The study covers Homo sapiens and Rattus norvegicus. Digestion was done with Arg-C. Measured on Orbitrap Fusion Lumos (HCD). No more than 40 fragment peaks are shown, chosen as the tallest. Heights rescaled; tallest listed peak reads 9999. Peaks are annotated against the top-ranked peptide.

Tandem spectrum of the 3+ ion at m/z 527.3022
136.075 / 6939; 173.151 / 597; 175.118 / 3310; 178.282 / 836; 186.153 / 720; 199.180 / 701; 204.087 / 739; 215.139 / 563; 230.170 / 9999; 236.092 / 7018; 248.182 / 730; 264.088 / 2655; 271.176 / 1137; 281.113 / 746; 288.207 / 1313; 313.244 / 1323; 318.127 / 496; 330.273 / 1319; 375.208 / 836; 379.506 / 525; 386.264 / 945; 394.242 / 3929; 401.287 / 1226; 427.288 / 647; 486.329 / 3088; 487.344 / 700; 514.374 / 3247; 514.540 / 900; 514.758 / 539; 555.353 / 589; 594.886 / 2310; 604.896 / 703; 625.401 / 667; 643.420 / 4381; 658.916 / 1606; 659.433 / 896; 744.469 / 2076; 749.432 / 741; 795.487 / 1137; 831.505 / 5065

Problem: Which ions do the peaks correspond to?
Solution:
mz,ion
230.170,whole tag
136.075,immonium Y
831.505,y7
643.420,y5
175.118,y1
514.374,y4
744.469,y6
288.207,y2
401.287,y3
271.176,y2-NH3
375.208,b3 2+
625.401,y5-H2O

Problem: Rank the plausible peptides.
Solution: [TMT6plex]-YQK[Succinyl]STELLIR, fairly confident, 90%

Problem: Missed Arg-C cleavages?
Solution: There are none.